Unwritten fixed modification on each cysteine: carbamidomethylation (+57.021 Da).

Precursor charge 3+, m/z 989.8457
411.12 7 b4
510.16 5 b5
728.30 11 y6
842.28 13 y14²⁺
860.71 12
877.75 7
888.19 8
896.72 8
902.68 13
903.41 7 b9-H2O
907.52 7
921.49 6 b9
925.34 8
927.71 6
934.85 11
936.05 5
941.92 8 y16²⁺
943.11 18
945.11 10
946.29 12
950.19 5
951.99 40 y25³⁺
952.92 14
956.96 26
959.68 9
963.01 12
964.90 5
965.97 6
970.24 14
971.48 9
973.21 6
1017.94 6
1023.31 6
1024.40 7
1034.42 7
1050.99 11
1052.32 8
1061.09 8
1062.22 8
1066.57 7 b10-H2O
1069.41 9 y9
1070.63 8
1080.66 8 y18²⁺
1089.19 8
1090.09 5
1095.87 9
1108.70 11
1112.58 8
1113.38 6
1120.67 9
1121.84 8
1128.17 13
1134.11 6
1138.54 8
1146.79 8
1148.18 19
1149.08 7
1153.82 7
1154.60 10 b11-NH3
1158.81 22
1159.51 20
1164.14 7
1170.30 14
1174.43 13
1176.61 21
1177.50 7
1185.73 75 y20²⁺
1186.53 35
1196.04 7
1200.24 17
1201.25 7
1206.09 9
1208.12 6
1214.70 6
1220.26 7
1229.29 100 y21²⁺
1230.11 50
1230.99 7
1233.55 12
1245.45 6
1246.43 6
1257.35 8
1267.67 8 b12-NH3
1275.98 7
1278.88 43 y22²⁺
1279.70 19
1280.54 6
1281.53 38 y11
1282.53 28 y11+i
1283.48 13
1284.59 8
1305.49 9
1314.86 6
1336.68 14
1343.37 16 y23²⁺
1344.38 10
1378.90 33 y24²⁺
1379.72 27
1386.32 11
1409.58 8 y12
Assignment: LPAEVSPINYSLCLKPDLLDFTFEGK selected as M+1 (90%)
Theoretical neutral mass: 2965.5147 Da
Order taken from the database: P7-I8, S11-L12, C13-L14, P16-D17, L18-D20, F21-K26

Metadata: The digesting enzyme was trypsin. Fragmented by CID. MS2 resolution: low (0.5 m/z tolerance).